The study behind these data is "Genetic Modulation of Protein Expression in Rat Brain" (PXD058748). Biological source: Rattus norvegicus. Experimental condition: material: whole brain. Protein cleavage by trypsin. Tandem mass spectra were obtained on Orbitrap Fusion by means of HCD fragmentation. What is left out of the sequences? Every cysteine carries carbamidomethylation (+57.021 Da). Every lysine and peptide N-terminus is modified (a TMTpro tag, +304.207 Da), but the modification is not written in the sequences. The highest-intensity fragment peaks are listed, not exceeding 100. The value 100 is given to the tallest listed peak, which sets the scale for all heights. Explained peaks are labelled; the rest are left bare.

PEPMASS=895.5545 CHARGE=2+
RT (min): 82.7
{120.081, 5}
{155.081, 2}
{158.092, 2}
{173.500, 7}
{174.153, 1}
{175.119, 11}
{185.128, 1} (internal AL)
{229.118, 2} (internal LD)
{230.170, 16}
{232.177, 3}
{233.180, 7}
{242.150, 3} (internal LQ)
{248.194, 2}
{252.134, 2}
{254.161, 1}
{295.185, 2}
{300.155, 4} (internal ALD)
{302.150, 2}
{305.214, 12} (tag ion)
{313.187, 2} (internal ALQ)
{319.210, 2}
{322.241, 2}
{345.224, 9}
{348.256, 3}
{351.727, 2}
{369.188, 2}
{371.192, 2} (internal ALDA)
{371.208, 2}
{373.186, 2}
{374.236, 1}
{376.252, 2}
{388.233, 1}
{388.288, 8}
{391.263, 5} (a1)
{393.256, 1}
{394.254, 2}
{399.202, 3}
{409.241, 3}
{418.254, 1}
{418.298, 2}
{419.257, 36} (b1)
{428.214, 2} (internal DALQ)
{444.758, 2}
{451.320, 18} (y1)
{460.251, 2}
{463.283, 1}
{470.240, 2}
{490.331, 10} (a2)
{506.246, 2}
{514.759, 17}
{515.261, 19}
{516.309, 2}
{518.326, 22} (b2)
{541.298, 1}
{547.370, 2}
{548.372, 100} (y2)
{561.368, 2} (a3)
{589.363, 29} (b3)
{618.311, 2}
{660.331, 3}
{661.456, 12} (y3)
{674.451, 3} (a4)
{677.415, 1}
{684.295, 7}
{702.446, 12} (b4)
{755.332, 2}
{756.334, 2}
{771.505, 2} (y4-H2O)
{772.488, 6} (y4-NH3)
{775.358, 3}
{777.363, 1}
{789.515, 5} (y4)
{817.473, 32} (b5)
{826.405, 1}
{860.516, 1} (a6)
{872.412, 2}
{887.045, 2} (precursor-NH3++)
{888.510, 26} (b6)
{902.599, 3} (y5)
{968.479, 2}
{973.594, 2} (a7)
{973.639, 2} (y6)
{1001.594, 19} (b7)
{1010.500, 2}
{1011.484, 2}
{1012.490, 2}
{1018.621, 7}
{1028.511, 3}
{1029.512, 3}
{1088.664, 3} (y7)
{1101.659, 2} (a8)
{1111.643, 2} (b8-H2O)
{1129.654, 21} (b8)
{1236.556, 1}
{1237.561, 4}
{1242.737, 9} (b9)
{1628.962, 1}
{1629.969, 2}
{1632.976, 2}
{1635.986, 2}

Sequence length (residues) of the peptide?
The peptide is 11 residues long.

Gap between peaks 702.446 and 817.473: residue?
The interval measures 115.027 and matches aspartate (D), residue mass 115.027.

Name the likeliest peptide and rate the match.
#1 NVALDALQLPK - secure, 99%

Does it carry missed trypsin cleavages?
No missed sites.